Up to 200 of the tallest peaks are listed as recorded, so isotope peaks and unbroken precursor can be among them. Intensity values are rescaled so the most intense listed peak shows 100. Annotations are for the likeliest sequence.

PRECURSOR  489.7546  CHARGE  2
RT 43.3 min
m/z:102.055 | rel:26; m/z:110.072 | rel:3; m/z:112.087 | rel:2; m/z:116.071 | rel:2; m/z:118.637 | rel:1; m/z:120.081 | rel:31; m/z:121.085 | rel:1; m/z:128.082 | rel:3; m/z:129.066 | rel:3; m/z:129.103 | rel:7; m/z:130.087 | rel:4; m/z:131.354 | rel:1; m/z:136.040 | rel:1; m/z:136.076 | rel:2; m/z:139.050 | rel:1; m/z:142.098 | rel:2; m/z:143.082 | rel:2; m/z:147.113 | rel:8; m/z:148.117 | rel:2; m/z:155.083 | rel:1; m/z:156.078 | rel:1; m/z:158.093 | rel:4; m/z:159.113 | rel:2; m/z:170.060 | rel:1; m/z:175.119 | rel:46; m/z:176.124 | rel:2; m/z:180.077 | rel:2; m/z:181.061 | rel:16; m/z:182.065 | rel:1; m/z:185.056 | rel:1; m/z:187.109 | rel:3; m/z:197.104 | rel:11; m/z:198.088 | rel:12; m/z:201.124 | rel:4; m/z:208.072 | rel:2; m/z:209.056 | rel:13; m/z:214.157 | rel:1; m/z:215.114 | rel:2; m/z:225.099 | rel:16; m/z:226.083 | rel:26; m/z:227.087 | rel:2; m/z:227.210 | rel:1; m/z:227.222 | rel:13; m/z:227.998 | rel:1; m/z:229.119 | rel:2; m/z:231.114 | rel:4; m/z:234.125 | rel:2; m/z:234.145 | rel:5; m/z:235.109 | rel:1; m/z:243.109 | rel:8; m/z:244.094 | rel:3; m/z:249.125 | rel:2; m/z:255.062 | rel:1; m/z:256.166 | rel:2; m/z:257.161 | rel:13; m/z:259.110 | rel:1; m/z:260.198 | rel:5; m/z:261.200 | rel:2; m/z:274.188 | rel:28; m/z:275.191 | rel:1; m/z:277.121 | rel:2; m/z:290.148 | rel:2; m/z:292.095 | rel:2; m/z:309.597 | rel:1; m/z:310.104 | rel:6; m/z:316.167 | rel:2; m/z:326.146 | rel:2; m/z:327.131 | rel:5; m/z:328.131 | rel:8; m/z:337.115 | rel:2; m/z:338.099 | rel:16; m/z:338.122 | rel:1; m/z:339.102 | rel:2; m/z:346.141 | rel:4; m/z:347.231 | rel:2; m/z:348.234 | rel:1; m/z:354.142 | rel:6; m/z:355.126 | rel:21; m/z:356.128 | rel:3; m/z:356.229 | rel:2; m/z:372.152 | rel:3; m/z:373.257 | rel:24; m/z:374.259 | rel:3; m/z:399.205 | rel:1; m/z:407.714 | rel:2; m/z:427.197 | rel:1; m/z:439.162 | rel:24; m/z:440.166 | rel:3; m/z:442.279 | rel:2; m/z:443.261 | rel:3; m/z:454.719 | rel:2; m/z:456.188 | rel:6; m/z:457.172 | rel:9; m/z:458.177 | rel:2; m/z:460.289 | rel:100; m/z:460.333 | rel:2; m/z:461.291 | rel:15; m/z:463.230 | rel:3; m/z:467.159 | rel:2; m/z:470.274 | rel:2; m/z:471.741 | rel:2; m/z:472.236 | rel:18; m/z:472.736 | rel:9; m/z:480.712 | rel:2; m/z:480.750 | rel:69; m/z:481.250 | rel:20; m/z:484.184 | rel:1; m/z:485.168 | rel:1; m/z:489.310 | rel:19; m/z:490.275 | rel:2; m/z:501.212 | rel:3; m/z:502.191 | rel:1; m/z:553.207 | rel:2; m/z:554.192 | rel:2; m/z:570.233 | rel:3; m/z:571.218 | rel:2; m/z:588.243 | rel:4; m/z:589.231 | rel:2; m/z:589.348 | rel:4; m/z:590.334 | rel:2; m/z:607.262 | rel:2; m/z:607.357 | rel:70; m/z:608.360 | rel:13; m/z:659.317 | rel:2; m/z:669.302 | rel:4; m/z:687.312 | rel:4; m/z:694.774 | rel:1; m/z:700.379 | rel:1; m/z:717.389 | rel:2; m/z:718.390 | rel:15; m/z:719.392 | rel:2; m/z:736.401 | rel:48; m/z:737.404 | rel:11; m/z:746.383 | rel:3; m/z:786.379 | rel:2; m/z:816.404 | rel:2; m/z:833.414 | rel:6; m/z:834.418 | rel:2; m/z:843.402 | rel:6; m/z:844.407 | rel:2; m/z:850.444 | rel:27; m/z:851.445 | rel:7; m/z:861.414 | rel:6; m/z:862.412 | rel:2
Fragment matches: 175.119 y1, 274.188 y2, 373.257 y3, 460.289 y4, 607.357 y5, 736.401 y6, 850.444 y7, 243.109 b2, 372.152 b3, 158.093 y1-NH3, 257.161 y2-NH3, 356.229 y3-NH3, 442.279 y4-H2O, 443.261 y4-NH3, 589.348 y5-H2O, 590.334 y5-NH3, 718.390 y6-H2O, 833.414 y7-NH3, 225.099 b2-H2O, 226.083 b2-NH3, 354.142 b3-H2O, 355.126 b3-NH3, 501.212 b4-H2O, 502.191 b4-NH3, 588.243 b5-H2O, 589.231 b5-NH3, 687.312 b6-H2O, 786.379 b7-H2O, 215.114 a2, 480.750 p-H2O++, 159.113 int. SV-CO, 187.109 int. SV, 235.109 int. FS, 244.094 int. NE, 249.125 int. EF-CO, 259.110 int. EF-H2O, 277.121 int. EF, 102.055 E immonium, 112.087 R-NH3 immonium, 120.081 F immonium, 121.085 F immonium isotope, 176.124 y1 isotope, 227.087 b2-NH3 isotope, 275.191 y2 isotope, 356.128 b3-NH3 isotope, 374.259 y3 isotope, 461.291 y4 isotope, 481.250 p-H2O++ isotope, 608.360 y5 isotope, 719.392 y6-H2O isotope, 737.404 y6 isotope, 834.418 y7-NH3 isotope, 851.445 y7 isotope
Best match: QNEFSVVR
Posterior probability: 0.99
Close rivals: -
Molecular formula: C42H67N13O14; Calculated mass: 977.4930 Da; Precursor mass error: +1.6 ppm; Intensity explained: 67%; Protein match: Sorting nexin (snx6, F8W5C6)

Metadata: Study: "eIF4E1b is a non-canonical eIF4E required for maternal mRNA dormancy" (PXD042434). The analysed material came from Danio rerio. Enzyme used for proteolysis: trypsin. Precursor fragmentation: HCD.